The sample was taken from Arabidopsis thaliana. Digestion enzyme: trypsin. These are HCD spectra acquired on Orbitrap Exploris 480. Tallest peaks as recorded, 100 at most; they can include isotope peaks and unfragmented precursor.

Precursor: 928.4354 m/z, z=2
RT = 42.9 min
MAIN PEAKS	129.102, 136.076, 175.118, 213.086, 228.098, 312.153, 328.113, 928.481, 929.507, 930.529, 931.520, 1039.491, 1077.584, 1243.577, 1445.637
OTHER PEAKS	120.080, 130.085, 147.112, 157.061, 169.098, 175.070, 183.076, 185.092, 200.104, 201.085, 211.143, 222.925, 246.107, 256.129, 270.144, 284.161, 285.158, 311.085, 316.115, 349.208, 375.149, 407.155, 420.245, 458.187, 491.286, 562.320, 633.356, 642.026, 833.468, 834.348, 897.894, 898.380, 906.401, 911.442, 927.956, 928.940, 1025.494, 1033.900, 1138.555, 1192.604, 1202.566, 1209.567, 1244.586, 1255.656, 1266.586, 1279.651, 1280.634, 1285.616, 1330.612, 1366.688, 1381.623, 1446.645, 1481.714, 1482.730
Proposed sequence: SSAEDSSDFPSLAAAATTK
Chance of being right: 0.99
Modified residues: none
Elemental formula: C77H122N20O33
Theoretical neutral mass: 1854.8483 Da
Intensity explained: 33%
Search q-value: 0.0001
Protein match: Eukaryotic translation initiation factor 4B3 (EIF4B3, Q9SZP8)
Position in protein: 37-55
Protein's organism: Arabidopsis thaliana
Order not shown by the fragments: S11-L12
Peak labels:
120.080	Imm-F
129.102	y_1-H2O
130.085	y_1-NH3
147.112	y_1
157.061	b_2-H2O
175.070	b_2
228.098	b_3-H2O
246.107	b_3
285.158	internal-AAAA
316.115	internal-AED
349.208	y_3
375.149	b_4
420.245	y_4
491.286	y_5
562.320	y_6
633.356	y_7
833.468	y_9
930.529	y_10
1077.584	y_11
1192.604	y_12
1279.651	y_13
1366.688	y_14
1481.714	y_15
1482.730	y_15 iso1